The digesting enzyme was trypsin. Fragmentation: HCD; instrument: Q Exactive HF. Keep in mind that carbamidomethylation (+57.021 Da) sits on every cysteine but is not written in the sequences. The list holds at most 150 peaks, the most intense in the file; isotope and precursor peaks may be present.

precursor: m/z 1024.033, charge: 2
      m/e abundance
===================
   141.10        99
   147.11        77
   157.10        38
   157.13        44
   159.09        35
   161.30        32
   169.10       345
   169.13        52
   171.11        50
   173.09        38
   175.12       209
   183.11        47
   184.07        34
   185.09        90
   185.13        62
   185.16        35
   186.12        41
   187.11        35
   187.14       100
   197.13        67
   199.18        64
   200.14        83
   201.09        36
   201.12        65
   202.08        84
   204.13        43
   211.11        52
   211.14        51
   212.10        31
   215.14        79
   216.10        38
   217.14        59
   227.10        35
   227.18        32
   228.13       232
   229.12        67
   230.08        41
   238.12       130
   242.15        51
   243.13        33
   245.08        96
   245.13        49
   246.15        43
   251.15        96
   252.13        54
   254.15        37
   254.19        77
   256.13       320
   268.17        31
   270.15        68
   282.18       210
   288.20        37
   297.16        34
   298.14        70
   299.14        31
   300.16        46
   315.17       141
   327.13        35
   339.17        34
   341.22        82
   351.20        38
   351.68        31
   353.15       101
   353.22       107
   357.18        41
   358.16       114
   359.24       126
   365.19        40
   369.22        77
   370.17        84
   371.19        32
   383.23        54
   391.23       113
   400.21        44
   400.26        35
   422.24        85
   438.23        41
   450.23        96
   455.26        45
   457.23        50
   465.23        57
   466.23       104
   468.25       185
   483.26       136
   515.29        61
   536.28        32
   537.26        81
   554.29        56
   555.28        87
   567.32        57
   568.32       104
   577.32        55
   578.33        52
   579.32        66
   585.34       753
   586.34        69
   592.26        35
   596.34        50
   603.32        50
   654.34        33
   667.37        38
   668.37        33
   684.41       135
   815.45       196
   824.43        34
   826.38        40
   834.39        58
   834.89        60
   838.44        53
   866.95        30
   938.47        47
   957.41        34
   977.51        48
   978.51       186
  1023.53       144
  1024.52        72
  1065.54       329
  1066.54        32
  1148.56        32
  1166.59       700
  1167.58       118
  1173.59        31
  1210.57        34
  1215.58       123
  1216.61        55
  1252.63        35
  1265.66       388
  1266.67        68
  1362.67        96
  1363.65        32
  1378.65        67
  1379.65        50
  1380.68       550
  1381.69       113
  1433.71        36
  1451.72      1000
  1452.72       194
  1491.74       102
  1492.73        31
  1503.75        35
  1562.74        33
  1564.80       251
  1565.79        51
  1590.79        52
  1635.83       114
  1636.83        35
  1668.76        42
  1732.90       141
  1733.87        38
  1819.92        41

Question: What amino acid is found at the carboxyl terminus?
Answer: R, that is, arginine.

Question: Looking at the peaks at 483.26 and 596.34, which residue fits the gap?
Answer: A difference of 113.08 is observed; it matches leucine or isoleucine (L/I), residue mass 113.08.

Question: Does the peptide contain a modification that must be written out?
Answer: No.

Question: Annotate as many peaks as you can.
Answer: 175.12 y1+ +R, 288.20 y2+ +L, 359.24 y3+ +A, 585.34 y5+ +PE, 684.41 y6+ +V, 815.45 y7+ +M, 978.51 y8+ +Y, 1065.54 y9+ +S, 1166.59 y10+ +T, 1265.66 y11+ +V, 1380.68 y12+ +D, 1451.72 y13+ +A, 1564.80 y14+ +I, 1635.83 y15+ +A, 1732.90 y16+ +P, 866.95 y16++, 1819.92 y17+ +S, 228.13 b2+ +IN, 315.17 b3+ +S, 483.26 b5+ +PA, 596.34 b6+ +I, 667.37 b7+ +A, 1363.65 b13+, 1362.67 y12-H2O+, 1433.71 y13-H2O+, 211.11 b2-NH3+, 297.16 b3-H2O+, 298.14 b3-NH3+, 466.23 b5-NH3+, 578.33 b6-H2O+, 579.32 b6-NH3+, 1215.58 b12-NH3+, 200.14 a2+, 455.26 a5+, 141.10 internal PA-CO, 157.10 internal SP-CO, 157.13 internal AI-CO, 169.10 internal PA, 169.13 internal VP-CO, 173.09 internal EA-CO, 183.11 internal VT-H2O, 184.07 internal NS-H2O, 185.09 internal SP, 185.13 internal AI, 197.13 internal VP, 201.09 internal EA, 201.12 internal VT, 202.08 internal NS, 227.10 internal PE, 238.12 internal SPA-H2O, 256.13 internal SPA, 282.18 internal PAI, 299.14 internal NSP, 300.16 internal IAD, 353.22 internal PAIA, 370.17 internal NSPA, 371.19 internal AIAD, 468.25 internal PAIAD, 586.34 y5+ iso1, 1066.54 y9+ iso1, 1167.58 y10+ iso1, 1266.67 y11+ iso1, 1381.69 y12+ iso1, 1452.72 y13+ iso1, 1636.83 y15+ iso1

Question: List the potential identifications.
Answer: {"INSPAIADVTSYMVPEALR": 0.99}